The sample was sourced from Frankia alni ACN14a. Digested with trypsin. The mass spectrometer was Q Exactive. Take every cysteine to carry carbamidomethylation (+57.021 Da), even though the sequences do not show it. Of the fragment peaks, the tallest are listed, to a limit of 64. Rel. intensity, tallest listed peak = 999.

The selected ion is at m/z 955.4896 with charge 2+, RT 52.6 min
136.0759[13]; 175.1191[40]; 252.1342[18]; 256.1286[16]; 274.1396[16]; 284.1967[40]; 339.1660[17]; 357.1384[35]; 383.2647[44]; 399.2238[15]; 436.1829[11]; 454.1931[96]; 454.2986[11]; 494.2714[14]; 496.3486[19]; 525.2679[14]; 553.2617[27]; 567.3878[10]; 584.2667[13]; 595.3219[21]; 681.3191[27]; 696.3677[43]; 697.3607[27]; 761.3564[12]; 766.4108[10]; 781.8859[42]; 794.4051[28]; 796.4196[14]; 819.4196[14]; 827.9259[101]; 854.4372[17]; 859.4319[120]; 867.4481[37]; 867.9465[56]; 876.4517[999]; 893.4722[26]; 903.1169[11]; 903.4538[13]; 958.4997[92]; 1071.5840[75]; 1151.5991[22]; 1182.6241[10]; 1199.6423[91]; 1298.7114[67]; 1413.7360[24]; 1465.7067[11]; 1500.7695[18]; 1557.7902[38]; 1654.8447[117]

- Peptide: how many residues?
  Residue count: 18.

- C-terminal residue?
  Arginine, written R.

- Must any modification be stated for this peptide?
  No reportable modification.

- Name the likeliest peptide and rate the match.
    SAPPGSDVQLVYTTTFAR (firm, 99%)

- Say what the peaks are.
  - y16^2, 876.4517
- y7, 859.4319
- y15, 1654.8447
- y15^2, 827.9259
- PPGSD internal, 454.1931
- y8, 958.4997
- y10, 1199.6423
- y9, 1071.5840
- y11, 1298.7114
- y16-NH3^2, 867.9465
- y6, 696.3677
- y1, 175.1191
- y14, 1557.7902
- y16-H2O^2, 867.4481
- PGSD internal, 357.1384
- PPGSDV internal, 553.2617
- y12, 1413.7360
- y5, 595.3219
- y13, 1500.7695
- PPG internal, 252.1342
- PPGS internal, 339.1660
- b3, 256.1286
- y15-NH3^2, 819.4196
- y4, 494.2714
- y17-NH3^2, 903.4538
- PGSDVQ internal, 584.2667
- immonium Y, 136.0759
- y10-NH3, 1182.6241